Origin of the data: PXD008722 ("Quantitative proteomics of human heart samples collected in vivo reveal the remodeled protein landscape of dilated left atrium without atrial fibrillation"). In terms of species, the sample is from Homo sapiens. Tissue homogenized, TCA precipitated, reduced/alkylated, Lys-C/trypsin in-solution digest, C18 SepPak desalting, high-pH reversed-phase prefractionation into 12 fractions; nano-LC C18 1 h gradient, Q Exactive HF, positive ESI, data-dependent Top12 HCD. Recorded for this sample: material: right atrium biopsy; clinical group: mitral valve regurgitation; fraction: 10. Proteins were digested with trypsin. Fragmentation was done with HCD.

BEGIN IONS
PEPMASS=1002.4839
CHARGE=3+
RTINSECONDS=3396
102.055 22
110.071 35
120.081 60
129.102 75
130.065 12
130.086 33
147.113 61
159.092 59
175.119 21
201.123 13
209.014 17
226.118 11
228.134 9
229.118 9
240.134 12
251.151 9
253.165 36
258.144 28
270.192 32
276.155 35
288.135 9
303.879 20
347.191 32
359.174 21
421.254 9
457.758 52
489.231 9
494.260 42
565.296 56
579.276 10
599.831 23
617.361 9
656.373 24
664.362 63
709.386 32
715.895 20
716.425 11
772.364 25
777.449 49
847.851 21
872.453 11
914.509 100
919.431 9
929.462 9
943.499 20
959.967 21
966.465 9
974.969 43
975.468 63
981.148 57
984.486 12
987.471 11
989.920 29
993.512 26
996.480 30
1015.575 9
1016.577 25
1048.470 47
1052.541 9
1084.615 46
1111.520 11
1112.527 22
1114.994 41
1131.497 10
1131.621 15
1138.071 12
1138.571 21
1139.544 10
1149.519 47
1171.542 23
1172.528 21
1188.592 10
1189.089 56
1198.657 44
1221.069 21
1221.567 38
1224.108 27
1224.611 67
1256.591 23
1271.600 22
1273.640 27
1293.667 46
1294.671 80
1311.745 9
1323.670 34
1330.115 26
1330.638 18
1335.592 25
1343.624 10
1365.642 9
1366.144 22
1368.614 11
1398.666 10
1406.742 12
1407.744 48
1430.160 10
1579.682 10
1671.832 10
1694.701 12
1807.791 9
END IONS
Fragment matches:
immonium E	102.055
immonium H	110.071
immonium F	120.081
y1-H2O	129.102
y1-NH3	130.086
y1	147.113
immonium W	159.092
b3-H2O++	175.119
internal DL-CO	201.123
internal LN	228.134
internal DL	229.118
b4-NH3++	240.134
internal IH	251.151
b2-NH3	253.165
y2-H2O	258.144
b2	270.192
y2	276.155
internal TW	288.135
y3	347.191
internal GIHI	421.254
y8++	457.758
y4	494.260
y5	565.296
y11++	599.831
y12++	656.373
y6	664.362
b6	772.364
y7	777.449
b13++	847.851
y8	914.509
b7	919.431
precursor-CH4SO+++	981.148
b16++	989.920
precursor-H2O+++	996.480
b8	1048.470
y10	1084.615
b18++	1114.994
b9-H2O	1131.497
b9	1149.519
b19++	1171.542
y11	1198.657
b20++	1221.069
b20++ isotope	1221.567
b21++	1256.591
b10-CH4SO	1271.600
y12	1311.745
b22++	1330.115
b10	1335.592
b23++	1365.642
b23++ isotope	1366.144
y23++	1368.614
b24++	1430.160
b12	1579.682
b13	1694.701
b14	1807.791
Peptide call: LRPEEM[Oxidation]FETWEDDLNGIHIVAFAEK [confident]
Molecular formula: C135H201N33O43S
Calculated mass: 3004.4277 Da
Protein's organism: Homo sapiens
Measured neutral mass: 3004.430 Da